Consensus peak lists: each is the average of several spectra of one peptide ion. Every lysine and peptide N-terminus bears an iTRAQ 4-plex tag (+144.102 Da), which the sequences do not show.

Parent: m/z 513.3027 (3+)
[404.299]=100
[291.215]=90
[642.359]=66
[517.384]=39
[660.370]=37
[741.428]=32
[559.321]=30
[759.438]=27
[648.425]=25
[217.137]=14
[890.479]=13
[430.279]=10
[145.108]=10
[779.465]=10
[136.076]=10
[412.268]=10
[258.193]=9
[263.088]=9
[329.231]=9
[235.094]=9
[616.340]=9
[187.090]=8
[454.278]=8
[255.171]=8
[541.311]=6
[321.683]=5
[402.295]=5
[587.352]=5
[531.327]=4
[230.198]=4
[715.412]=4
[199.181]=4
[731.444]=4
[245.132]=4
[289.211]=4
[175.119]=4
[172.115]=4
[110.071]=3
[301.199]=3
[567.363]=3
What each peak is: [(145.11, "intact tag"), (217.14, "int. MI-28"), (230.20, "a1"), (235.09, "int. MM-28"), (245.13, "int. MI"), (258.19, "b1"), (263.09, "int. MM"), (291.22, "y1"), (329.23, "b2"), (404.30, "y2"), (412.27, "b3-18"), (430.28, "b3"), (517.38, "y3"), (531.33, "a4"), (541.31, "b4-18"), (559.32, "b4"), (642.36, "b5-18"), (648.43, "y4"), (660.37, "b5"), (731.44, "a6"), (741.43, "b6-18"), (759.44, "b6"), (779.47, "y5"), (890.48, "b7")]
Proposed peptide: LATETVMMILK (99%)
Modifications: only the fixed ones; Chemical formula: C63[13C]6H124N14[15N]2O18S2; Bonds covered: 10 of 10; Order not fixed by the main ion series: none

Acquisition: Sample species: Plasmodium falciparum. Dissociation method: HCD.